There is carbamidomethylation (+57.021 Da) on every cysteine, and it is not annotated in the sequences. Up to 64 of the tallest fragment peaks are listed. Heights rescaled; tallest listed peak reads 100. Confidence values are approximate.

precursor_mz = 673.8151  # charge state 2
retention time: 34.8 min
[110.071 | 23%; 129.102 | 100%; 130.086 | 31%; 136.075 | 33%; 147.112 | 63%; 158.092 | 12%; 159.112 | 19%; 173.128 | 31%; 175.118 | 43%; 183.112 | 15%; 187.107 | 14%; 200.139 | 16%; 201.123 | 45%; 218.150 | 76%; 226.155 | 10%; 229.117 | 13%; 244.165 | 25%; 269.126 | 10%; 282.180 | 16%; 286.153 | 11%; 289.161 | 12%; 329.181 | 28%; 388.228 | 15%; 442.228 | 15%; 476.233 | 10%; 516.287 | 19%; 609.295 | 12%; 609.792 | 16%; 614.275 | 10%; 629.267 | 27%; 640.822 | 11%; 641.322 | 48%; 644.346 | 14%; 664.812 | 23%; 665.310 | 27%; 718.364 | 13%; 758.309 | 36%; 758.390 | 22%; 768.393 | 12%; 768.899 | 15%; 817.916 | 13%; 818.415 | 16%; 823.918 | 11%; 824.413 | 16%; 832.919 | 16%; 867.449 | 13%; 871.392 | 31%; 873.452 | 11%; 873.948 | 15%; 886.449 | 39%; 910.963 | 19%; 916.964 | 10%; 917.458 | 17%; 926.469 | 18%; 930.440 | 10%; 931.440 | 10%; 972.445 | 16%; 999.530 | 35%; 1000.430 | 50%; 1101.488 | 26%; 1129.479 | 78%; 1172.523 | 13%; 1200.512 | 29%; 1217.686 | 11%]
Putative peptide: ERMPDELEEAK, 99%
Elemental formula: C55H91N15O22S | Calculated monoisotopic mass: 1345.6184 Da | Cleavages seen: 9 of 10 | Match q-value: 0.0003 | Order taken from the database: P4-D5
Peak assignments:
y1: 147.112
y2: 218.150
y4: 476.233
y6: 718.364
y8: 930.440
y10(2+): 609.295
b2: 286.153
b5: 629.267
b6: 758.309
b7: 871.392
b8: 1000.430
b9: 1129.479
b10: 1200.512
y1-18: 129.102
y1-17: 130.086
y2-18: 200.139
y2-17: 201.123
y3-18: 329.181
b2-17: 269.126
a8: 972.445
a9: 1101.488
a10: 1172.523
prec-18(2+): 664.812
prec-17(2+): 665.310
y10(2+)+i: 609.792
y8+i: 931.440

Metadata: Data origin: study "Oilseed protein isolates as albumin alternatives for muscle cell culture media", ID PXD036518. Experimental condition: organism: Brassica napus; material: rapeseed protein isolate; extract: alkaline extraction, acid precipitation, soluble at pH 7.2, ultrafiltration 3 kDa. The proteins underwent trypsin digestion. Spectra from Orbitrap Exploris 480, fragmentation method HCD.